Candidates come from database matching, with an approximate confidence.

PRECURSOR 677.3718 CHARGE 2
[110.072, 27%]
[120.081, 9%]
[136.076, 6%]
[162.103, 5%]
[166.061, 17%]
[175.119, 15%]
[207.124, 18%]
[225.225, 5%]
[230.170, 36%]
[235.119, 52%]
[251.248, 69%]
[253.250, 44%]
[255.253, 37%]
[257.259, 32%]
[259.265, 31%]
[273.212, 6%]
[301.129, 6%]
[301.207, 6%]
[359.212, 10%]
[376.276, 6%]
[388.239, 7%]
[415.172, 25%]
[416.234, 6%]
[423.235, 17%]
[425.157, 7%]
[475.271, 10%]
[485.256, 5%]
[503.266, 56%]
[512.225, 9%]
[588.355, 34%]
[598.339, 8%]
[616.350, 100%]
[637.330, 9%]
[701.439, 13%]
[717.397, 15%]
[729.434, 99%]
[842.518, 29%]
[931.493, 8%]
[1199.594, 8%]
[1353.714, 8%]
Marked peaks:
230.170: cleaved tag
423.235: y3
175.119: y1
717.397: b5
637.330: y5
120.081: immonium F
1353.714: p
931.493: b7
388.239: b2
301.207: b1
273.212: a1
Proposed sequence: [TMT6plex]-ASLTDVDFTR
How sure: 55%
Not ruled out: none found
Neutral mass: 1352.729 Da

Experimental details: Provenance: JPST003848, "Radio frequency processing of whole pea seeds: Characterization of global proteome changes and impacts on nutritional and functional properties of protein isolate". Biological source: Lathyrus oleraceus subsp. oleraceus. The sample: material: seed protein isolate. The proteins had been digested by trypsin. For these measurements the instrument was Q Exactive.